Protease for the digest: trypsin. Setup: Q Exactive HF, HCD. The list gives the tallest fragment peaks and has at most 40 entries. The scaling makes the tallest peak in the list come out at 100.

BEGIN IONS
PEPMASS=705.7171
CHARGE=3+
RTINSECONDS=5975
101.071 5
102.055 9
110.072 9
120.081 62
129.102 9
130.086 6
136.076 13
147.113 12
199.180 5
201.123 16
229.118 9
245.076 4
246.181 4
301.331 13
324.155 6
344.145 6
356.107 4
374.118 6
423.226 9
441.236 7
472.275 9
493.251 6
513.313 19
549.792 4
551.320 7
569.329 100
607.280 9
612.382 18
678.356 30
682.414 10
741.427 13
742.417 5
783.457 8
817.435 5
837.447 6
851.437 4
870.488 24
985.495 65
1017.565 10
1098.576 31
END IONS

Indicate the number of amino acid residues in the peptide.
Its length is 19 residues.

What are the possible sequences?
RSGLVVEEDLFSTLPPEVK [very high]

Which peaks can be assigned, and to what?
102.055	immonium E
120.081	immonium F
129.102	y1-H2O+
130.086	y1-NH3+
147.113	y1+
201.123	internal VE-CO
229.118	internal VE
245.076	internal ED
246.181	y2+
324.155	internal PPE
356.107	internal EED-H2O
374.118	internal EED
423.226	internal PPEV
472.275	y4+
493.251	b9++
513.313	b5+
549.792	b10++
551.320	y5-H2O+
569.329	y5+
612.382	b6+
682.414	y6+
741.427	b7+
783.457	y7+
870.488	y8+
985.495	b9+
1017.565	y9+
1098.576	b10+